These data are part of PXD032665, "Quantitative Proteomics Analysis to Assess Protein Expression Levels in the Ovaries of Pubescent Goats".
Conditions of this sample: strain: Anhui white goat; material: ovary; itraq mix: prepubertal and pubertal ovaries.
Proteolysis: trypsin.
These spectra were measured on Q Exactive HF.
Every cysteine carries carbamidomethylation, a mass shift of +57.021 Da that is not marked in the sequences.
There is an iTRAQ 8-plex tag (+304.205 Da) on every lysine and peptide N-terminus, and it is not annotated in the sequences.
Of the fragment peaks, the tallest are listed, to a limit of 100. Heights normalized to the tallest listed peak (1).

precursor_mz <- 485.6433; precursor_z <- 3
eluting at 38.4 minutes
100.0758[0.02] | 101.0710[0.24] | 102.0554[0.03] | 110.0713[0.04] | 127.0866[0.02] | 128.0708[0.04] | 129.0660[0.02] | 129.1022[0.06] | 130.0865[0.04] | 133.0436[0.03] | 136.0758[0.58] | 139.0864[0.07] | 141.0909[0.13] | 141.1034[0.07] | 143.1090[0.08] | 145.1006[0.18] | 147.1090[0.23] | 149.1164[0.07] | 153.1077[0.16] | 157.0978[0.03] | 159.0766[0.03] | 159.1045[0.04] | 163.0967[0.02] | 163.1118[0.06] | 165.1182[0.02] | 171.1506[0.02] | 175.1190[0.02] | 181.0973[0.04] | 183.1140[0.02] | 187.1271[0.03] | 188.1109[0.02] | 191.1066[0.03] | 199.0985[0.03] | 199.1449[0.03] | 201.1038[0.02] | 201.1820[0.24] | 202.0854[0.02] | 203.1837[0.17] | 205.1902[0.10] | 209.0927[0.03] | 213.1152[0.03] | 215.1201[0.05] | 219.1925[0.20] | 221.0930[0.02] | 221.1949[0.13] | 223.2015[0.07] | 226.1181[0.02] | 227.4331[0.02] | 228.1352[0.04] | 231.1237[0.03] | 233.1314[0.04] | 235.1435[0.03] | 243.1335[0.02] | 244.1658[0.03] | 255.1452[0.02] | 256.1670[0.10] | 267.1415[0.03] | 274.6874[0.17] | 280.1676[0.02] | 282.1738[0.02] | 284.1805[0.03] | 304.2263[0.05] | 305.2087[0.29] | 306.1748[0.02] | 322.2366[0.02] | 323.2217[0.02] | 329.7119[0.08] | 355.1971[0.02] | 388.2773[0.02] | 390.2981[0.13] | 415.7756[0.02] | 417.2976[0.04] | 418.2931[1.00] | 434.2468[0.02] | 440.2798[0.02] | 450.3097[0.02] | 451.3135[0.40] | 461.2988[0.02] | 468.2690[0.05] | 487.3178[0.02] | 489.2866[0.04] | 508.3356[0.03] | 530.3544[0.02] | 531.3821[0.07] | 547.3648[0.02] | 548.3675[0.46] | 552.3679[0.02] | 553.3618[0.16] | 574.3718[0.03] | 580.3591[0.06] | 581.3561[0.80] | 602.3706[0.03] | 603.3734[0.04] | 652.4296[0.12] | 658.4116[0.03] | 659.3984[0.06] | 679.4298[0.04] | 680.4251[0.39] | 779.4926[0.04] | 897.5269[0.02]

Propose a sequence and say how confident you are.
#1 IYVVQPK, probability 95%

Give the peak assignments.
101.0710 imm Q, 136.0758 imm Y, 199.1449 int VV, 226.1181 int QP, 228.1352 int VQ, 274.6874 y2 2+, 305.2087 whole tag, 390.2981 a1, 418.2931 b1, 451.3135 y1, 530.3544 y2-H2O, 548.3675 y2, 553.3618 a2, 581.3561 b2, 652.4296 a3, 658.4116 y3-H2O, 659.3984 y3-NH3, 680.4251 b3, 779.4926 b4